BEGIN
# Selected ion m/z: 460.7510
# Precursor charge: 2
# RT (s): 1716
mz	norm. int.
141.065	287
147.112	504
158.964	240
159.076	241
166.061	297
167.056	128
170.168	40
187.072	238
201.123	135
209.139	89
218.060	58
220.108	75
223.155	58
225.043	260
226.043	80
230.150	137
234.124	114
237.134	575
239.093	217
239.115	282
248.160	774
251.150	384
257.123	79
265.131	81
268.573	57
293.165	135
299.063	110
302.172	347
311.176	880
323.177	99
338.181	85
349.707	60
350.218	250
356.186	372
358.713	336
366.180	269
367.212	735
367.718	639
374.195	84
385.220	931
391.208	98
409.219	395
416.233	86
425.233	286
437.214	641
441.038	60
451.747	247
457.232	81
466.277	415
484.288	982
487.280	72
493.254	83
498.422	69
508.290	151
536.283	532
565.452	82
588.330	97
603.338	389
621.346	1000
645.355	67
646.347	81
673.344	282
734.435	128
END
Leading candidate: ADLHVHTK (very high)
Mods: none; Elemental formula: C40H65N13O12; Calculated mass: 919.4876 Da; Intensity explained: 78%; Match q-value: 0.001; Residues whose order the peaks leave open: none
Peak assignments: 147.112 y1; 248.160 y2; 385.220 y3; 484.288 y4; 621.346 y5; 311.176 y5++; 734.435 y6; 367.718 y6++; 425.233 y7++; 187.072 b2; 437.214 b4; 536.283 b5; 673.344 b6; 230.150 y2-H2O; 367.212 y3-H2O; 466.277 y4-H2O; 603.338 y5-H2O; 302.172 y5-H2O++; 358.713 y6-H2O++; 159.076 a2; 409.219 a4; 508.290 a5; 451.747 precursor-H2O++; 209.139 internal HV-CO; 223.155 internal LH-CO; 237.134 internal HV; 239.115 internal HT; 251.150 internal LH; 338.181 internal VHT; 350.218 internal LHV; 366.180 internal DLH; 374.195 internal HVH; 487.280 internal LHVH

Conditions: The study asks what drives the large variation in nucleoid-associated protein (NAP) abundance across archaea, combining phylogenomics with quantitative proteomics. This deposit holds whole-cell extract proteomes of Methanomassiliicoccus luminyensis, used to measure relative NAP investment as a fraction of total protein. Experimental condition: organism: Methanomassiliicoccus luminyensis; strain: DSM 25720; material: cells; extract: whole cell extract; time: 10 days growth. The digesting enzyme was trypsin. MS2 spectra: HCD, acquired on Q Exactive.